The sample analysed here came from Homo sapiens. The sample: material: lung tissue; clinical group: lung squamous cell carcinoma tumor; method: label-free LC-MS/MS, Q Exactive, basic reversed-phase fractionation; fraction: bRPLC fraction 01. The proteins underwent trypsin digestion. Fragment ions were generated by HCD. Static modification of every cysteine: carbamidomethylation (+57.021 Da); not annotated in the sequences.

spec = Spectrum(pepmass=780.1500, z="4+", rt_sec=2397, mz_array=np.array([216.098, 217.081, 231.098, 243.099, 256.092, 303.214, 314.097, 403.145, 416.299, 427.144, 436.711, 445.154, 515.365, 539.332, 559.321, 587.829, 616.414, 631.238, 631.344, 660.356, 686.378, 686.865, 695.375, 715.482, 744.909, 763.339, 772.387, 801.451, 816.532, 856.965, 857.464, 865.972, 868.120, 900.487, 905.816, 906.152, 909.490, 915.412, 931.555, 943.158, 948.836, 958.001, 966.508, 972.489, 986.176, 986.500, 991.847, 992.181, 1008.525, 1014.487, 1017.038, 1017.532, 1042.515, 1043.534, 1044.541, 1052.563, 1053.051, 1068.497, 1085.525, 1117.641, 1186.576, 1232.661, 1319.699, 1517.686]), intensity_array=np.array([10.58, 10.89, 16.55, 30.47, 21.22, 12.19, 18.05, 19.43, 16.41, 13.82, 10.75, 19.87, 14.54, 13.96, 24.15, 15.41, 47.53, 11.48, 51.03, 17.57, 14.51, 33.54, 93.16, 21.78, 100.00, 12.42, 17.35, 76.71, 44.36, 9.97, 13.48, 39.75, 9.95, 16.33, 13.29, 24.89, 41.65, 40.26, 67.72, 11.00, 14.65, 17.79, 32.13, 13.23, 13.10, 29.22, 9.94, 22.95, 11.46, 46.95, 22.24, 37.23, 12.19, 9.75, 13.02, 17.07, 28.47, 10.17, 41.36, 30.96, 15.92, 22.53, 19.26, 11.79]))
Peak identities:
- 216.098: internal-TN
- 217.081: internal-SE
- 256.092: b2-H2O
- 403.145: b3
- 559.321: y9 2+
- 587.829: y10 2+
- 631.344: y11 2+
- 686.378: y12-H2O 2+
- 686.865: y12-NH3 2+
- 695.375: y12 2+
- 744.909: y13 2+
- 801.451: y14 2+
- 856.965: y15-H2O 2+
- 857.464: y15-NH3 2+
- 865.972: y15 2+
- 868.120: y23 3+
- 900.487: y16-H2O 2+
- 905.816: y24 3+
- 906.152: y24 3+ isotope
- 909.490: y16 2+
- 915.412: b7
- 948.836: y25 3+
- 958.001: y17-NH3 2+
- 966.508: y17 2+
- 991.847: y26 3+
- 992.181: y26 3+ isotope
- 1008.525: y18-NH3 2+
- 1014.487: b8
- 1017.038: y18 2+
- 1017.532: y18 2+ isotope
- 1043.534: y19-H2O 2+
- 1052.563: y19 2+
- 1068.497: b9-NH3
- 1085.525: b9
- 1117.641: y9
- 1186.576: b10
Peptide call: [Carbamyl]-TEELNREVATNSELVQSGKSEISELRR (firm, 99%)
Calculated monoisotopic mass: 3116.5698 Da
Backbone bonds with an ion: 16 of 26
Neutral mass: 3116.571 Da